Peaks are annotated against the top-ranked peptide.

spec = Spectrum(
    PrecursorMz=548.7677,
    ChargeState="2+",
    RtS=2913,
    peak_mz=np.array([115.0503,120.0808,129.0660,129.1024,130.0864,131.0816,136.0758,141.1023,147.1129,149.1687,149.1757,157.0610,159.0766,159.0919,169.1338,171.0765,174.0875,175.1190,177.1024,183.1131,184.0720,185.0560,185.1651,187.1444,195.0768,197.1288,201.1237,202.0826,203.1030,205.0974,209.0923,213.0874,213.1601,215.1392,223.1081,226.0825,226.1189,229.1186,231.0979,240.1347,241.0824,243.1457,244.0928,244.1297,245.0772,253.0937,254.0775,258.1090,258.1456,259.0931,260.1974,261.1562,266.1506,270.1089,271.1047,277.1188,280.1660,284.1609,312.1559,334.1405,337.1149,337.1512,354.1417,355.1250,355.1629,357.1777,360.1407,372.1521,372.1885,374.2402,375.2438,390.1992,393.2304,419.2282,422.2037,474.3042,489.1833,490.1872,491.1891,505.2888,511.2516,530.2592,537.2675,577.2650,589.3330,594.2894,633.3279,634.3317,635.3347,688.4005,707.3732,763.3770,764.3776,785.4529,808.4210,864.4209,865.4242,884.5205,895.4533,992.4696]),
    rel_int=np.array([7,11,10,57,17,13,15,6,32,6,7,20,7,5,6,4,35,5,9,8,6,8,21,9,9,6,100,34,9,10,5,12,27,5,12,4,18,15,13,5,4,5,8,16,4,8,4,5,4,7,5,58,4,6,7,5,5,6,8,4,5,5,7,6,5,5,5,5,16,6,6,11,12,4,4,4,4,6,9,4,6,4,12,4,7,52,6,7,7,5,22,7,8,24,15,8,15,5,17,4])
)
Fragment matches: 120.0808 (imm F), 129.1024 (y1-H2O+), 130.0864 (y1-NH3+), 147.1129 (y1+), 174.0875 (a2+), 184.0720 (b2-H2O+), 185.0560 (b2-NH3+), 202.0826 (b2+), 243.1457 (y2-H2O+), 244.1297 (y2-NH3+), 261.1562 (y2+), 271.1047 (b3-H2O+), 334.1405 (int GFE), 372.1521 (b4-H2O+), 372.1885 (y3-H2O+), 390.1992 (y3+), 419.2282 (int TLGF), 537.2675 (y4+), 577.2650 (y5-NH3+), 594.2894 (y5+), 707.3732 (y6+), 808.4210 (y7+), 895.4533 (y8+)
Interpretation: NSSTLGFENK (prob. 99%)
Mods: none
Precursor mass error: +1.1 ppm
Intensity explained: 39%
Stretches of unproven order: N1-S2

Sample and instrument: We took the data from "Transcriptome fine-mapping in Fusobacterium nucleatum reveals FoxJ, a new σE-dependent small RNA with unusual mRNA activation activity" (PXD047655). The sample was sourced from Fusobacterium nucleatum subsp. nucleatum ATCC 23726. Conditions of this sample: strain: ATCC 23726; material: cells; genome: NZ_CP028109.1. Proteins were proteolysed with trypsin. The instrument was Orbitrap Fusion, and the fragmentation method was HCD.